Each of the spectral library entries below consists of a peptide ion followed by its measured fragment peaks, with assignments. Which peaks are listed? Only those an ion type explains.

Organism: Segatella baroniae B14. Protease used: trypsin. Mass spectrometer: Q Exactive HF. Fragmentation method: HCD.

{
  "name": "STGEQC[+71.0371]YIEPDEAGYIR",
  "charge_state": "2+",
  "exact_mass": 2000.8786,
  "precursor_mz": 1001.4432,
  "data": [[175.1190, 67, "y1+"], [228.0974, 51, "b3-H2O+"], [315.1291, 71, "int. GEQ"], [357.1381, 34, "b4-H2O+"], [375.1499, 55, "b4+"], [416.1772, 42, "int. TGEQ"], [485.1962, 41, "b5-H2O+"], [486.1852, 31, "b5-NH3+"], [503.2090, 66, "b5+"], [508.2869, 67, "y4+"], [579.3275, 119, "y5+"], [654.3105, 120, "y11-H2O++"], [677.2527, 43, "b6+"], [708.3646, 268, "y6+"], [822.3098, 31, "b7-H2O+"], [840.3177, 35, "b7+"], [920.4459, 999, "y8+"], [1031.4727, 90, "y9-H2O+"], [1049.4886, 598, "y9+"], [1162.5725, 431, "y10+"], [1325.6364, 320, "y11+"], [1499.6842, 253, "y12+"]]
}
Conf.: 90%

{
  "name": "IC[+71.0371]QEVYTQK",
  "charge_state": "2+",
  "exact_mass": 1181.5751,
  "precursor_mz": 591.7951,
  "data": [[84.0450, 82, "imm(E-H2O)"], [84.0814, 73, "imm(K-NH3)"], [86.0970, 999, "imm(L/I)"], [101.0714, 173, "imm(Q)"], [129.1024, 105, "y1-H2O+"], [130.0867, 65, "y1-NH3+"], [136.0760, 95, "imm(Y)"], [147.1130, 110, "y1+"], [212.1034, 18, "int. TQ-H2O"], [229.1181, 21, "int. EV"], [230.1137, 72, "int. TQ"], [247.1085, 30, "int. YT-H2O"], [257.1607, 83, "y2-H2O+"], [258.1089, 72, "int. QE"], [258.1452, 119, "y2-NH3+"], [260.1429, 524, "a2+"], [263.1400, 16, "int. VY"], [265.1183, 24, "int. YT"], [275.1712, 124, "y2+"], [288.1377, 293, "b2+"], [303.1120, 160, "int. C[+71.0371]Q"], [339.1668, 21, "int. QEV-H2O"], [357.1771, 107, "int. QEV"], [359.1930, 26, "y3-NH3+"], [375.1661, 25, "int. YTQ-H2O"], [376.2193, 368, "y3+"], [392.1810, 19, "int. EVY"], [393.1776, 26, "int. YTQ"], [416.1999, 36, "b3+"], [432.1545, 150, "int. C[+71.0371]QE"], [439.2247, 58, "y7-H2O++"], [492.2477, 19, "int. VYTQ"], [520.2388, 25, "int. QEVY"], [521.2729, 74, "y4-H2O+"], [526.2473, 18, "y8-H2O++"], [526.7419, 93, "y8-NH3++"], [531.2234, 110, "int. C[+71.0371]QEV"], [535.2531, 218, "y8++"], [539.2828, 412, "y4+"], [545.2410, 54, "b4+"], [620.3358, 23, "y5-H2O+"], [638.3506, 277, "y5+"], [644.3028, 25, "b5+"], [749.3762, 78, "y6-H2O+"], [767.3937, 425, "y6+"], [877.4425, 119, "y7-H2O+"], [878.4280, 372, "y7-NH3+"], [895.4525, 480, "y7+"], [1052.4702, 31, "y8-NH3+"], [1069.4988, 273, "y8+"]]
}
Conf.: 90%

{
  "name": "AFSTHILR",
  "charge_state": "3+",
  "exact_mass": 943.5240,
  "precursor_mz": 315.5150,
  "data": [[74.0607, 28, "imm(T)"], [86.0970, 108, "imm(L/I)"], [110.0716, 194, "imm(H)"], [112.0876, 11, "imm(R-NH3)"], [120.0810, 999, "imm(F)"], [158.0927, 20, "y1-NH3+"], [161.0921, 67, "int. ST-CO"], [171.0770, 13, "int. ST-H2O"], [175.1190, 157, "y1+"], [189.0864, 37, "int. ST"], [191.1179, 311, "a2+"], [207.1127, 68, "int. FS-CO"], [211.1189, 11, "int. TH-CO"], [217.0971, 20, "int. FS-H2O"], [219.1126, 25, "b2+"], [221.1029, 15, "int. TH-H2O"], [223.1552, 41, "int. HI-CO"], [235.1077, 24, "int. FS"], [239.1137, 42, "int. TH"], [251.1499, 29, "int. HI"], [269.6764, 566, "y4++"], [271.1763, 18, "y2-NH3+"], [288.2028, 161, "y2+"], [308.1346, 25, "int. STH-H2O"], [311.1952, 39, "y5-H2O++"], [320.2003, 138, "y5++"], [326.1454, 44, "int. STH"], [352.1988, 11, "int. THI"], [354.7109, 39, "y6-H2O++"], [363.7162, 184, "y6++"], [401.2869, 304, "y3+"], [428.2470, 17, "y7-H2O++"], [437.2502, 48, "y7++"], [439.2294, 12, "int. STHI"], [521.3179, 13, "y4-NH3+"], [538.3459, 225, "y4+"], [639.3943, 73, "y5+"], [726.4256, 57, "y6+"]]
}
Conf.: 99%